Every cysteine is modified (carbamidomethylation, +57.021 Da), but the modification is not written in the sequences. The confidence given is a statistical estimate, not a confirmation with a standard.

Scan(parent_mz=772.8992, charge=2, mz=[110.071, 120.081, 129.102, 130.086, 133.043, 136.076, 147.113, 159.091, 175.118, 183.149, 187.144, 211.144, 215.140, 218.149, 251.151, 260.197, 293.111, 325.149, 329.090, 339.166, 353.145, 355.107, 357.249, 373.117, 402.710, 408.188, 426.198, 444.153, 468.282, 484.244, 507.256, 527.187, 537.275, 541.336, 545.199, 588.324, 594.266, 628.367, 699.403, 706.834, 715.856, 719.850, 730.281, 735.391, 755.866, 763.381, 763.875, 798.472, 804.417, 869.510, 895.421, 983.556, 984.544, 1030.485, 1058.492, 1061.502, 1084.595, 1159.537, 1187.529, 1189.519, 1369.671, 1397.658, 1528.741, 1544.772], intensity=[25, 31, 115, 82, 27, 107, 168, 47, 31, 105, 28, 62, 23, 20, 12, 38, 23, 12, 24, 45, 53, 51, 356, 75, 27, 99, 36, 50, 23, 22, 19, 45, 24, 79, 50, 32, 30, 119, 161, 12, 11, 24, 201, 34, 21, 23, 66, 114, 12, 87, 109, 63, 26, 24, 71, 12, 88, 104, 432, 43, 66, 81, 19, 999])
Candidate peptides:
1. QTCATNAVASPSPLK | probable, 90%
Molecular formula: C64H109N19O23S
Precursor error: +11.3 ppm
Cleavages seen: 10 of 14
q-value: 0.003
Order taken from the database: Q1-A4, P11-S12
What each peak is:
1544.77 → precursor
357.25 → y3
730.28 → b7-NH3
147.11 → y1
699.40 → y7
628.37 → y6
129.10 → y1-H2O
798.47 → y8
1084.60 → y11
869.51 → y9
130.09 → y1-NH3
541.34 → y5
373.12 → b3-NH3
983.56 → y10
444.15 → b4-NH3
545.20 → b5-NH3
260.20 → y2
133.04 → imm(C(cam))

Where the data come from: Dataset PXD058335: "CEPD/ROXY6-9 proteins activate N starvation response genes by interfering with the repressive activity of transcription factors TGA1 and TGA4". Organism: Arabidopsis thaliana. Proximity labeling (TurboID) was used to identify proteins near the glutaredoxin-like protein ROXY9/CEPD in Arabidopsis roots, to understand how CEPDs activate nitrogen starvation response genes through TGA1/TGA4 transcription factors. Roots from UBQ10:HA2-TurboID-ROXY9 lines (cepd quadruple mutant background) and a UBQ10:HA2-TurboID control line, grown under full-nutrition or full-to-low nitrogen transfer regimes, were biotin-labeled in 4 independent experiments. Recorded for this sample: strain: Col-0; material: root; treatment: biotin 150 µM, 1 h; extract: streptavidin pull-down of biotinylated proteins. The protease used was trypsin. The data come from Q Exactive HF. Fragment m/z values are singly charged equivalents where a charge could be assigned, and as recorded otherwise.